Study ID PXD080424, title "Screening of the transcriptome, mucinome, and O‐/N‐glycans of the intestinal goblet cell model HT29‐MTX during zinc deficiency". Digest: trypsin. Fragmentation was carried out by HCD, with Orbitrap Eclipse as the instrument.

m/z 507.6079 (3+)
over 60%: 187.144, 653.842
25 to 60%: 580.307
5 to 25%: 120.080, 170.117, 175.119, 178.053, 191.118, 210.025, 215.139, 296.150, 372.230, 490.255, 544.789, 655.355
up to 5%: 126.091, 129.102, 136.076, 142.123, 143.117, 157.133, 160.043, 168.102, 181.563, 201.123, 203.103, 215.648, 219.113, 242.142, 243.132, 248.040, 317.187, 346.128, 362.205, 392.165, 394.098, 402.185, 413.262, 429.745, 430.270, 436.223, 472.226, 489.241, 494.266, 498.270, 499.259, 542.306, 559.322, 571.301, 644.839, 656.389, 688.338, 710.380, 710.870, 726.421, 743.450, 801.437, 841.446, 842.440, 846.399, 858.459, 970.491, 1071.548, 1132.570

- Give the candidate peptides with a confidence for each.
  TLFATEDALEVRR
Confidence: 0.99

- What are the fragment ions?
  120.080 -> imm(F) | 175.119 -> y(1) | 187.144 -> a(2) | 191.118 -> FA-28 internal | 215.139 -> b(2) | 215.648 -> y(3)(2+) | 219.113 -> FA internal | 243.132 -> LE internal | 346.128 -> TED internal | 362.205 -> b(3) | 372.230 -> y(6)(2+) | 413.262 -> y(3)-17 | 429.745 -> y(7)(2+) | 494.266 -> y(8)(2+) | 542.306 -> y(4)-17 | 544.789 -> y(9)(2+) | 571.301 -> y(10)-18(2+) | 580.307 -> y(10)(2+) | 644.839 -> y(11)-18(2+) | 653.842 -> y(11)(2+) | 710.380 -> y(12)(2+) | 726.421 -> y(6)-17 | 743.450 -> y(6) | 841.446 -> y(7)-17 | 970.491 -> y(8)-17 | 1071.548 -> y(9)-17

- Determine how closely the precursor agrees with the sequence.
  Referenced to the computed m/z of 507.6071, the error is +1.6 ppm.

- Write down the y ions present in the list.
  y1, y3, y6, y7, y8, y9, y10, y11 and y12.

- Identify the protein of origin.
  Unconventional myosin-Ic (MYO1C, O00159), residues 722 to 734.